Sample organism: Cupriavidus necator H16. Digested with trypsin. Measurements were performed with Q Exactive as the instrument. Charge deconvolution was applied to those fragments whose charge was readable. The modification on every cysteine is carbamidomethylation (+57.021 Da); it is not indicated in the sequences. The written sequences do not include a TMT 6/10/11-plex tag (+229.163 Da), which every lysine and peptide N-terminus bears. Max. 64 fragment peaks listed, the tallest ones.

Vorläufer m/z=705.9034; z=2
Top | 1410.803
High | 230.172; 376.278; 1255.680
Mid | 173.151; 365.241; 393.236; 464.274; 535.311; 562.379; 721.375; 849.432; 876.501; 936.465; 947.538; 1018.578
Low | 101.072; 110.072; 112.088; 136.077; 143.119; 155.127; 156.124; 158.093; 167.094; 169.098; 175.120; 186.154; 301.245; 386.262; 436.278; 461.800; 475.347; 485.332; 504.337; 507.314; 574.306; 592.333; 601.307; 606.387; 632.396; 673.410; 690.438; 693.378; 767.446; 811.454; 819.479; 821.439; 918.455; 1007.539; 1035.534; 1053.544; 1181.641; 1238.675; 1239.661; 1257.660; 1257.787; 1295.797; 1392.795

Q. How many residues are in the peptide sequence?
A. The peptide is 9 residues long.

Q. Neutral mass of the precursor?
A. It is 1409.792 Da, since (m/z − 1.00728) × 2 gives that value.

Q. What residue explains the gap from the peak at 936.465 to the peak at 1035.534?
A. A difference of 99.069 is observed; it matches valine (V), residue mass 99.068.

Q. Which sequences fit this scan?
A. YAAGEQSVK
Confidence: 0.99
Competing matches: n/a

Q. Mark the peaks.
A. 101.072 = imm Q; 136.077 = imm Y; 230.172 = tag ion; 365.241 = a1; 376.278 = y1; 393.236 = b1; 436.278 = a2; 464.274 = b2; 475.347 = y2; 507.314 = a3; 535.311 = b3; 562.379 = y3; 592.333 = b4; 673.410 = y4-NH3; 690.438 = y4; 693.378 = a5; 721.375 = b5; 819.479 = y5; 821.439 = a6; 849.432 = b6; 876.501 = y6; 918.455 = b7-H2O; 936.465 = b7; 947.538 = y7; 1007.539 = a8; 1018.578 = y8; 1035.534 = b8; 1410.803 = p

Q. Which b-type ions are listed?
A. b1, b2, b3, b4, b5, b6, b7 and b8.

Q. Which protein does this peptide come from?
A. ABC transporter permease (H16_A1414, Q0KBS2), residues 185 to 193.